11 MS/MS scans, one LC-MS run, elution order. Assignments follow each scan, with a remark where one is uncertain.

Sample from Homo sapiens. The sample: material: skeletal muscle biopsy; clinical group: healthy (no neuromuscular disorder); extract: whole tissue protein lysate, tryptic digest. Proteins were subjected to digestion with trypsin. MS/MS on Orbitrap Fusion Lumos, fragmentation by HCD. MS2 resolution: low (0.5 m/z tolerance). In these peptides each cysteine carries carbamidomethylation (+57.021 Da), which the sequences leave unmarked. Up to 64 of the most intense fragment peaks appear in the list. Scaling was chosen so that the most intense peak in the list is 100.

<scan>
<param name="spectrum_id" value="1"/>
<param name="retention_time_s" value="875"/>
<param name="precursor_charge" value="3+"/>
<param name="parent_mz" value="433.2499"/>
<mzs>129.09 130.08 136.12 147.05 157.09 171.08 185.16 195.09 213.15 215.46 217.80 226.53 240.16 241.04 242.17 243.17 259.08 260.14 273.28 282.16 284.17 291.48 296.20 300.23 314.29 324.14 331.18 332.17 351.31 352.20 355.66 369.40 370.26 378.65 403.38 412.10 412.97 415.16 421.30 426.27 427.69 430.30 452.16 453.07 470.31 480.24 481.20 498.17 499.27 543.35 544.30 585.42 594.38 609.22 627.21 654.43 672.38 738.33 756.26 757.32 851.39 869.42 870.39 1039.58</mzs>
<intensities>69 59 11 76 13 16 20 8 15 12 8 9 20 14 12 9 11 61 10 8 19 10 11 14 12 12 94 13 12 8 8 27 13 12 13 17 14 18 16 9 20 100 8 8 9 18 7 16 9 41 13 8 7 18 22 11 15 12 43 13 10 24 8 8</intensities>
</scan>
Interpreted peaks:
147.05 y(1) +K
260.14 y(2) +L
331.18 y(3) +A
430.30 y(4) +V
543.35 y(5) +L
672.38 y(6) +E
585.42 y(10)++
240.16 b(2)-NH3
480.24 b(4)-NH3
129.09 y(1)-H2O or b(2)++
481.20 b(4)-NH3 13C
544.30 y(5) 13C
Sequences that fit:
  KKE[-18.0106]EEELVALK, probability 40%
  KKEE[-18.0106]EELVALK, probability 20%
  KKEEE[-18.0106]ELVALK, probability 20%
  KKEEEE[-18.0106]LVALK, probability 5%
Observed mass: 1296.728 Da

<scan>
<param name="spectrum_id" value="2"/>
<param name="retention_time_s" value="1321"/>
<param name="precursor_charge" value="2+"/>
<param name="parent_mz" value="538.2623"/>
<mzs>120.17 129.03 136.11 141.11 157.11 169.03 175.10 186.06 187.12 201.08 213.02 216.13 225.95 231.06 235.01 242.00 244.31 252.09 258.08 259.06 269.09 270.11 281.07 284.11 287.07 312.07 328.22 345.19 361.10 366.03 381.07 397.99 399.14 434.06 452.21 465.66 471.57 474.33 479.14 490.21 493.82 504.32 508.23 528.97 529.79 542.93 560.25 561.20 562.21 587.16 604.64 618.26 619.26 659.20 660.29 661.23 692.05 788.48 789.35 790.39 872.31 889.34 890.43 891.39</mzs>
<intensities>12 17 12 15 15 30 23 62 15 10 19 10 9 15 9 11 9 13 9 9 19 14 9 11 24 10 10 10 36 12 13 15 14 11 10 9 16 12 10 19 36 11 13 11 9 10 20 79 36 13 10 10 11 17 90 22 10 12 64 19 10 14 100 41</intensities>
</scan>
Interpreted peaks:
175.10 y(1) +R
361.10 y(2) +W
490.21 y(3) +Q[+0.9840]
561.20 y(4) +A
281.07 y(4)++
660.29 y(5) +V
789.35 y(6) +E
890.43 y(7) +T
186.06 b(2) +AN
287.07 b(3) +T
157.11 y(1)-H2O
493.82 y(8)-H2O++
169.03 b(2)-NH3
269.09 b(3)-H2O
259.06 a(3)
562.21 y(4) 13C
661.23 y(5) 13C
790.39 y(6) 13C
891.39 y(7) 13C
Sequences that fit:
  ANTEVAQ[+0.9840]WR, probability 98%
Precursor mass error: +0.6 ppm; Bonds covered: 7 of 8; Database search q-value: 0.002; Observed mass: 1074.510 Da

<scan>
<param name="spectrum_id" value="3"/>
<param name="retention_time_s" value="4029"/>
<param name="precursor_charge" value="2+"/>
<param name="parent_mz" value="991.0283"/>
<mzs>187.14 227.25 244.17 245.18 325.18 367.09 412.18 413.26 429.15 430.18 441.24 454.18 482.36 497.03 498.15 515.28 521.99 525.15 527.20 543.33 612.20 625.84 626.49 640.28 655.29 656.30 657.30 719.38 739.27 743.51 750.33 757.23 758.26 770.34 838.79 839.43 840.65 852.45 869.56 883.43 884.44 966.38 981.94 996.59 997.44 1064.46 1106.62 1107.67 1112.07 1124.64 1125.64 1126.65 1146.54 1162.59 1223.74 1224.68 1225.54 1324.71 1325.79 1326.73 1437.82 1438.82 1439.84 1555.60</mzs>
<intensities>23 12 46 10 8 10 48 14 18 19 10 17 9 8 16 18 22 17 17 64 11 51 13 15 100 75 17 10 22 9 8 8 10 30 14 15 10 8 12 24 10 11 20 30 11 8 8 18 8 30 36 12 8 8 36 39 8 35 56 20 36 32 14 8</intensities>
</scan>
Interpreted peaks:
244.17 y(2) +PK
429.15 y(4) +GK
655.29 y(6) +PE
770.34 y(7) +D
883.43 y(8) +L
996.59 y(9) +I
1125.64 y(10) +Q[+0.9840]
1224.68 y(11) +V
1325.79 y(12) +T
1438.82 y(13) +L
187.14 b(2) +DA
430.18 b(5) +GEG
543.33 b(6) +L
757.23 b(8) +LT
1326.73 b(13)
227.25 y(2)-NH3
1107.67 y(10)-H2O
412.18 b(5)-H2O
525.15 b(6)-H2O
515.28 a(6)
869.56 y(16)++ or b(17)++
981.94 parent-H2O++
413.26 b(5)-H2O 13C
884.44 y(8) 13C
997.44 y(9) 13C
1126.65 y(10) 13C
1225.54 y(11) 13C
1439.84 y(13) 13C
Sequences that fit:
  DAGEGLLTVQ[+0.9840]ILDPEGKPK, probability 45%
  DAGEGLLTVQILDPEGKPK with an M+1 precursor, probability 40%
Observed mass: 1980.042 Da

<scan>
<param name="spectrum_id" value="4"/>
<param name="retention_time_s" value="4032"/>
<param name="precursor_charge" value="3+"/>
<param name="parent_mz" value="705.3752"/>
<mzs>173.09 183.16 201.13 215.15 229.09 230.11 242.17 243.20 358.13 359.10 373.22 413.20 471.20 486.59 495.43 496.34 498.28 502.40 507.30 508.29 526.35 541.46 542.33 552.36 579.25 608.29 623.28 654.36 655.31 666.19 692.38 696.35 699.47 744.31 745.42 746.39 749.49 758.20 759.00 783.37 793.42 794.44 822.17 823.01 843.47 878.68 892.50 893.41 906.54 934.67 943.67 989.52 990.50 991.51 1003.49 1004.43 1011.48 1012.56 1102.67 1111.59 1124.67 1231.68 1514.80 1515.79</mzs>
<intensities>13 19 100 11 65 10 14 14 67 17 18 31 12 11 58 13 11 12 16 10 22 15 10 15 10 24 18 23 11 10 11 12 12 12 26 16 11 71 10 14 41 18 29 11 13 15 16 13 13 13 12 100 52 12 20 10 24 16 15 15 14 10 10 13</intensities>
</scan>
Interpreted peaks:
507.30 y(4)
608.29 y(5) +T
745.42 y(6) +H
373.22 y(6)++
892.50 y(7) +F
989.52 y(8) +P
495.43 y(8)++
1102.67 y(9) +L
1231.68 y(10) +E
666.19 y(11)++ +V
1514.80 y(13) +PS
758.20 y(13)++
822.17 y(14)++ +K
878.68 y(15)++ +I
229.09 b(2) +DI
358.13 b(3) +E
471.20 b(4) +I
696.35 b(6) +KP
783.37 b(7) +S
1011.48 b(9) +VE
1124.67 b(10) +L
934.67 b(16)++
201.13 a(2)
359.10 b(3) 13C
746.39 y(6) 13C
990.50 y(8) 13C
1012.56 b(9) 13C
Sequences that fit:
  DIEIKPSVELPFHTFNVK with an M+1 precursor, probability 45%
Observed mass: 2113.104 Da (M+1 peak)

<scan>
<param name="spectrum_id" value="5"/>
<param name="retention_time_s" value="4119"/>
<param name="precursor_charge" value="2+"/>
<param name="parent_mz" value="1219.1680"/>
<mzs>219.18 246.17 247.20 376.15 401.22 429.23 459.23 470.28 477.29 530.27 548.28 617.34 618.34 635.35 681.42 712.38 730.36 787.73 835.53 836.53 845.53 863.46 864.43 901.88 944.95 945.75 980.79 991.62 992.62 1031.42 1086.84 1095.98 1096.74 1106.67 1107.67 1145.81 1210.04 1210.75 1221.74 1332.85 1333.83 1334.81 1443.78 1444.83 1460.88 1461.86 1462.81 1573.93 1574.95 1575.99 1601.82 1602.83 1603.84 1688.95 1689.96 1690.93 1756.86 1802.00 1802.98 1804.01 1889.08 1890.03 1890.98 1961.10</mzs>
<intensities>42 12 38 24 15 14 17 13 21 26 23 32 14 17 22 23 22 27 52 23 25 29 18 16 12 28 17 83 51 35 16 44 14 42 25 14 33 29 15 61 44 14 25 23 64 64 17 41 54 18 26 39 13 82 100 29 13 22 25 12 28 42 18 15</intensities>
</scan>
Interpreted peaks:
246.17 y(2) +VK
681.42 y(6)
835.53 y(8) +PG
991.62 y(9) +R
1106.67 y(10) +D
1332.85 y(12) +II
1461.86 y(13) +Q[+0.9840]
1574.95 y(14) +I
1689.96 y(15) +D
1890.03 y(17) +SI
945.75 y(17)++
1961.10 y(18) +A
1095.98 y(20)++ +ET
1145.81 y(21)++ +V
247.20 b(2) +FV
376.15 b(3) +E
477.29 b(4) +T
548.28 b(5) +A
635.35 b(6) +S
863.46 b(8) +ID
1602.83 b(14)
1756.86 b(16) +PG
470.28 y(4)-NH3
1443.78 y(13)-H2O
459.23 b(4)-H2O
530.27 b(5)-H2O
617.34 b(6)-H2O
730.36 b(7)-H2O
219.18 a(2)
845.53 y(15)++ or b(8)-H2O
1210.04 parent-H2O++
618.34 b(6)-H2O 13C
836.53 y(8) 13C
864.43 b(8) 13C
992.62 y(9) 13C
1107.67 y(10) 13C
1333.83 y(12) 13C
1462.81 y(13) 13C
1575.99 y(14) 13C
1603.84 b(14) 13C
1690.93 y(15) 13C
1890.98 y(17) 13C
Sequences that fit:
  FVETASIDIQ[+0.9840]IIDRPGPPQIVK, probability 85%
Precursor mass error: -2.0 ppm; Bonds covered: 15 of 21; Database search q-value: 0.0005; Observed mass: 2436.321 Da

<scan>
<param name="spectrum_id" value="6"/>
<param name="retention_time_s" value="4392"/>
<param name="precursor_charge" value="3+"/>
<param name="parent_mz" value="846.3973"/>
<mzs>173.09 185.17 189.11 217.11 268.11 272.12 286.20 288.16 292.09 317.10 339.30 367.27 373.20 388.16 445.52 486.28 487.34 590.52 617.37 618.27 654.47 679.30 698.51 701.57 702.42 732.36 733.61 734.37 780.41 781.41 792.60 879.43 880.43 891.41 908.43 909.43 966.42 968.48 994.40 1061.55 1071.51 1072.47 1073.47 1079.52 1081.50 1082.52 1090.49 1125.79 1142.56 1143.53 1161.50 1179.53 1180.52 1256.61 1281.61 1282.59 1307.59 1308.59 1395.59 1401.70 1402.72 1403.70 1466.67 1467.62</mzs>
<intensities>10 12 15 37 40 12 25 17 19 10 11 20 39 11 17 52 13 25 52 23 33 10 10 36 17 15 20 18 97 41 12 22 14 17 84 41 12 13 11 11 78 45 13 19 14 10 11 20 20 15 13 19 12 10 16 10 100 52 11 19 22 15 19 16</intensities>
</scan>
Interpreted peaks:
272.12 y(2) +D[-18.0106]R
373.20 y(3) +T
486.28 y(4) +L
617.37 y(5) +M
780.41 y(6) +Y
908.43 y(7) +Q
1071.51 y(8) +Y
1142.56 y(9) +A
1256.61 y(10) +N
1125.79 y(19)++
1161.50 y(20)++ +A
217.11 b(2) +SE
288.16 b(3) +A
732.36 b(7)
966.42 b(9) +FS
1079.52 b(10) +I
1281.61 b(12) +SD
1395.59 b(13) +N
698.51 b(13)++
1466.67 b(14) +A
891.41 y(7)-NH3
1061.55 b(10)-H2O
189.11 a(2)
879.43 b(8) or b(16)++
487.34 y(4) 13C
618.27 y(5) 13C
781.41 y(6) 13C
909.43 y(7) 13C
1072.47 y(8) 13C
1143.53 y(9) 13C
1282.59 b(12) 13C
1467.62 b(14) 13C
Sequences that fit:
  SEAPPHIFSISDNAYQYMLTD[-18.0106]R, probability 75%
  SEAPPHIFSISDNAYQYMLT[-18.0106]DR, probability 10%
Observed mass: 2536.170 Da

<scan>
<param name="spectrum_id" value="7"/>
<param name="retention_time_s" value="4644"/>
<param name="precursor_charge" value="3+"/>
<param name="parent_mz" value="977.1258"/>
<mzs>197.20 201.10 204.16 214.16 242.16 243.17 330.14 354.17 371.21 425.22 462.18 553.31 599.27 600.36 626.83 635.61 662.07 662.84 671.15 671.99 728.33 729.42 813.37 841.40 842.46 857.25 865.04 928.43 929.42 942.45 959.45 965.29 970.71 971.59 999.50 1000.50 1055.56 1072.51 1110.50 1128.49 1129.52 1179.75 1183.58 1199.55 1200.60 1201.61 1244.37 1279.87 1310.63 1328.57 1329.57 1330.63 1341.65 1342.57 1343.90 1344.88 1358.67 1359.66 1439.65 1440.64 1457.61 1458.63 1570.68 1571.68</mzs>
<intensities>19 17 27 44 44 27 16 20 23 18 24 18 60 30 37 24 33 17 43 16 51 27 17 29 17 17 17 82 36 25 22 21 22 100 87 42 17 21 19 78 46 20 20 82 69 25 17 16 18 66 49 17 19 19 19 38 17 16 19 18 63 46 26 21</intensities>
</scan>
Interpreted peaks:
204.16 y(2) +GK
462.18 y(4) +EE
599.27 y(5) +H
728.33 y(6) +E
841.40 y(7) +L
928.43 y(8) +S
999.50 y(9) +A
1128.49 y(10) +E
1199.55 y(11) +A
1328.57 y(12) +E
1457.61 y(13) +E
1570.68 y(14) +L
865.04 y(16)++ +SA
1244.37 y(22)++
1344.88 y(24)++ +EA
242.16 b(2) +QL
371.21 b(3) +E
959.45 b(8)
1072.51 b(9) +L
1110.50 y(10)-H2O
1310.63 y(12)-H2O
1439.65 y(13)-H2O
354.17 b(3)-NH3
425.22 b(4)-NH3
553.31 b(5)-H2O
813.37 b(7)-NH3
942.45 b(8)-NH3
1055.56 b(9)-NH3
1183.58 b(10)-H2O
1341.65 b(12)-H2O
1342.57 b(12)-NH3
214.16 a(2)
600.36 y(5) 13C
842.46 y(7) 13C
1000.50 y(9) 13C
1129.52 y(10) 13C
1200.60 y(11) 13C
1329.57 y(12) 13C
1440.64 y(13)-H2O 13C
1458.63 y(13) 13C
1571.68 y(14) 13C
Sequences that fit:
  QLEAEKMELQ[+0.9840]SALEEAEASLEHEEGK, probability 90%
  QLEAEKMELQSALEEAEASLEHEEGK with an M+1 precursor, probability 5%
Precursor mass error: +0.3 ppm; Bonds covered: 18 of 25; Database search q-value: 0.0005; Observed mass: 2928.356 Da

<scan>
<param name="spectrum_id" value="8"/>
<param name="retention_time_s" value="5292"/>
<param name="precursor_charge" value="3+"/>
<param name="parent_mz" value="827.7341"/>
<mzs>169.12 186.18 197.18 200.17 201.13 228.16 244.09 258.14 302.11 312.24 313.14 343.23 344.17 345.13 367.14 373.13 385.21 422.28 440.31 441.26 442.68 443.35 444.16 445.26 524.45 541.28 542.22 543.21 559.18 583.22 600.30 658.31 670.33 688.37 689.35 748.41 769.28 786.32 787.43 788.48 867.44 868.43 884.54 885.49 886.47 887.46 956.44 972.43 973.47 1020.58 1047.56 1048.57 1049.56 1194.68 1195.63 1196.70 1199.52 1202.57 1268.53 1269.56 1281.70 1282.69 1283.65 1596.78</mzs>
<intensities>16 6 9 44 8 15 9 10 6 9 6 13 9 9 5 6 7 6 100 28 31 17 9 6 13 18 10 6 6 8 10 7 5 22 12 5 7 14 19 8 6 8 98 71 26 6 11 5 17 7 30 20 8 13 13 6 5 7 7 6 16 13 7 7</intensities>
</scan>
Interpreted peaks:
343.23 y(3) +PVK
440.31 y(4) +P
541.28 y(5) +T
688.37 y(6) +F
787.43 y(7) +V
884.54 y(8) +P
442.68 y(8)++
1047.56 y(9) +Y
524.45 y(9)++
1194.68 y(10) +F
1281.70 y(11) +S
1596.78 y(14) +AN[+0.9840]E
228.16 b(2) +NI
600.30 b(6)
786.32 b(7) +W
956.44 b(9) +VA
422.28 y(4)-H2O
670.33 y(6)-H2O
583.22 b(6)-NH3
769.28 b(7)-NH3
868.43 b(8)-NH3
200.17 a(2)
441.26 y(4) 13C
689.35 y(6) 13C
788.48 y(7) 13C
1048.57 y(9) 13C
1195.63 y(10) 13C
1282.69 y(11) 13C
Sequences that fit:
  NIDGEAWVAN[+0.9840]ESFYPVFTPPVK, probability 55%
  NIDGEAWVANESFYPVFTPPVK with an M+1 precursor, probability 15%
Observed mass: 2480.180 Da

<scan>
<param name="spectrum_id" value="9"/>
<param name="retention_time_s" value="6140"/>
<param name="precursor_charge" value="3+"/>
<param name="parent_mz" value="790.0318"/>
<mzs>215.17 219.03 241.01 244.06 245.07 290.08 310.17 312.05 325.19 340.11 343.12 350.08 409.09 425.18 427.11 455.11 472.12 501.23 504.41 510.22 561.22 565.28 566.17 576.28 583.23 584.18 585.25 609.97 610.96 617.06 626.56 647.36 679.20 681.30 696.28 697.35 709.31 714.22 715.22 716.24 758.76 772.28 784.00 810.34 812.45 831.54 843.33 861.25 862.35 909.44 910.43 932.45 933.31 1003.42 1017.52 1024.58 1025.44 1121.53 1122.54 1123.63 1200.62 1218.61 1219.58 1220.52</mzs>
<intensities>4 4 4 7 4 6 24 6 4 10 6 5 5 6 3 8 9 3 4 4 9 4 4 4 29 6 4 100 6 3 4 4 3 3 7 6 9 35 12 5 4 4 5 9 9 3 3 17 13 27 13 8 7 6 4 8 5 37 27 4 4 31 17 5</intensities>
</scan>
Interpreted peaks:
310.17 y(2) +YK
425.18 y(3) +D
709.31 y(6) +GNL
810.34 y(7) +T
909.44 y(8) +V
1024.58 y(9) +D
1121.53 y(10) +P
561.22 y(10)++
1218.61 y(11) +P
609.97 y(11)++
455.11 b(4)
583.23 b(5) +Q
714.22 b(6) +M
861.25 b(7) +F
932.45 b(8) +A
1003.42 b(9) +A
241.01 b(2)-H2O
340.11 b(3)-H2O
565.28 b(5)-H2O
696.28 b(6)-H2O
843.33 b(7)-H2O
427.11 a(4)
584.18 b(5) 13C
715.22 b(6) 13C
910.43 y(8) 13C
1025.44 y(9) 13C
1122.54 y(10) 13C
1219.58 y(11) 13C
Sequences that fit:
  EEVD[-18.0106]QMFAAFPPDVTGNLDYK, probability 40%
  EE[-18.0106]VDQMFAAFPPDVTGNLDYK, probability 25%
  E[-18.0106]EVDQMFAAFPPDVTGNLDYK, probability 25%
Observed mass: 2367.074 Da

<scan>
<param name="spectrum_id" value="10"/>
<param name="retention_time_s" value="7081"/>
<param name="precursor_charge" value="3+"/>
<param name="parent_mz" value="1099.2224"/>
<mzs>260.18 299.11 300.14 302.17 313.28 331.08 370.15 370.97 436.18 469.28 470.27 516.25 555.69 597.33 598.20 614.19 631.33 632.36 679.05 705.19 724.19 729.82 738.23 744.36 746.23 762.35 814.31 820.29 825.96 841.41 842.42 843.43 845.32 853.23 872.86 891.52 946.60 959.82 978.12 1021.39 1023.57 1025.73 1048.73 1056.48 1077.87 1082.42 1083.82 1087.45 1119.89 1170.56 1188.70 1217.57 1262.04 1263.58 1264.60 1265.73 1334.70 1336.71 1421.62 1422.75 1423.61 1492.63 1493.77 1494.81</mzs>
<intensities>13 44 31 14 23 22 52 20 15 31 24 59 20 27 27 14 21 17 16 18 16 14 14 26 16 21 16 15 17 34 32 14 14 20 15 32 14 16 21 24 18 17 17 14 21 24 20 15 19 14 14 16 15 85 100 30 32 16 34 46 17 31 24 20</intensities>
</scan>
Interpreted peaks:
260.18 y(2) +LK
331.08 y(3) +A
516.25 y(5) +GQ
631.33 y(6) +D
744.36 y(7) +L
891.52 y(8) +F
1263.58 y(11) +GEW
1334.70 y(12) +A
1421.62 y(13) +S
1492.63 y(14) +A
299.11 b(3) +AVQ
370.15 b(4) +A
469.28 b(5) +V
841.41 b(9)
614.19 y(6)-NH3
1170.56 b(12)-H2O
1493.77 y(14) 13C
Sequences that fit:
  AVQAVEGGEVTFSVDLTVASAGEWFLDGQALK with an M+1 precursor, probability 99%
Bonds covered: 14 of 31; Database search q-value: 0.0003; Observed mass: 3294.645 Da (M+1 peak)

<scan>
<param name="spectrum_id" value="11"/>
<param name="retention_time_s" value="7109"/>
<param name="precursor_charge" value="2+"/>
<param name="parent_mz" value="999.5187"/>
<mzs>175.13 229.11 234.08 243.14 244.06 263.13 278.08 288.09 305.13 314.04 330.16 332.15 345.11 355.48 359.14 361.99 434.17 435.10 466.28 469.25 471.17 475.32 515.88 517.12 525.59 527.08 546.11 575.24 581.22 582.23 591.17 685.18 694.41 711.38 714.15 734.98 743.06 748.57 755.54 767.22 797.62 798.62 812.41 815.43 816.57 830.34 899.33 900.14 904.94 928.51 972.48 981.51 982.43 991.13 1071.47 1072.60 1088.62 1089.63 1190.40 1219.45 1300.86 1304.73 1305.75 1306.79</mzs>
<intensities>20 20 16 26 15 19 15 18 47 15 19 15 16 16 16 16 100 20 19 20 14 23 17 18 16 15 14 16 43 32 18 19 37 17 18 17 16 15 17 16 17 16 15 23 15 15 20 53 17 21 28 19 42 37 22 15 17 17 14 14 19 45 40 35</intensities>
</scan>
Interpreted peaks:
234.08 y(2) +SK
475.32 y(4) +LQ
815.43 y(7) +IQV
928.51 y(8) +I
1088.62 y(9) +C
1304.73 y(11) +SE
305.13 b(2) +[+27.9949]-YL
434.17 b(3) +E
581.22 b(4) +F
694.41 b(5) +I
345.11 y(3)-NH3
435.10 b(3) 13C
816.57 y(7) 13C
1305.75 y(11) 13C
Sequences that fit:
  [+27.9949]-YLEFISECIIQVLQSK, probability 90%
Precursor mass error: +2.4 ppm; Bonds covered: 9 of 15; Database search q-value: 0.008; Observed mass: 1997.023 Da